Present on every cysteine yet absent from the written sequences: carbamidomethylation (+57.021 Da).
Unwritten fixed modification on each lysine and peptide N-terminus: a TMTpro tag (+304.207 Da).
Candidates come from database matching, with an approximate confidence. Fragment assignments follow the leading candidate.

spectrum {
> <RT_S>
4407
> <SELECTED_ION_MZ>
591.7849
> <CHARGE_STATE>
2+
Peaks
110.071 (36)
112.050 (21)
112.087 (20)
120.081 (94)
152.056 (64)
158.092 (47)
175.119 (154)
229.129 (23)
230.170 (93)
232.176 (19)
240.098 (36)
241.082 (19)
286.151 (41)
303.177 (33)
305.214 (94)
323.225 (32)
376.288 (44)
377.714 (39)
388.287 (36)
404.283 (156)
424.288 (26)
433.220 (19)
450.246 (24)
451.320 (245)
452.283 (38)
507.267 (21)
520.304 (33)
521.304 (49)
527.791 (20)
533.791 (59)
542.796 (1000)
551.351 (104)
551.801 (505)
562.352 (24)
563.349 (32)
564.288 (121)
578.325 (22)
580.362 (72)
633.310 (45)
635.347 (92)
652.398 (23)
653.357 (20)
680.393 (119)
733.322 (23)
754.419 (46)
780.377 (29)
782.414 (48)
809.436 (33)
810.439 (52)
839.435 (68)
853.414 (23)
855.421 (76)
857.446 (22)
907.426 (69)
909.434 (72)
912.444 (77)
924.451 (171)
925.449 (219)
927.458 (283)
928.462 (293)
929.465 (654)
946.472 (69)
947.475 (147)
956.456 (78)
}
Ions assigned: [(175.119, "y1 +R"), (303.177, "y3 +GA"), (450.246, "y4 +F"), (507.267, "y5 +G"), (564.288, "y6 +G"), (452.283, "b1 +F"), (733.322, "b4 +S[+79.9663]GG"), (158.092, "y1-NH3"), (229.129, "y2-NH3"), (286.151, "y3-NH3"), (433.220, "y4-NH3"), (633.310, "y7-H3PO4"), (521.304, "b2-H3PO4"), (578.325, "b3-H3PO4"), (635.347, "b4-H3PO4"), (782.414, "b5-H3PO4"), (839.435, "b6-H3PO4"), (424.288, "a1"), (542.796, "parent-H3PO4^2"), (112.087, "imm(R-NH3)"), (120.081, "imm(F)"), (305.214, "whole tag")]
Suggested sequence: FS[+79.9663]GGFGAR (almost certain)
Calculated monoisotopic mass: 1181.5555 Da
Explained intensity: 33%
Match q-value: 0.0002
Residues whose order the peaks leave open: G6-A7

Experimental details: This one is from Mus musculus. The digestion used trypsin. Tandem mass spectra were obtained on Orbitrap Fusion Lumos.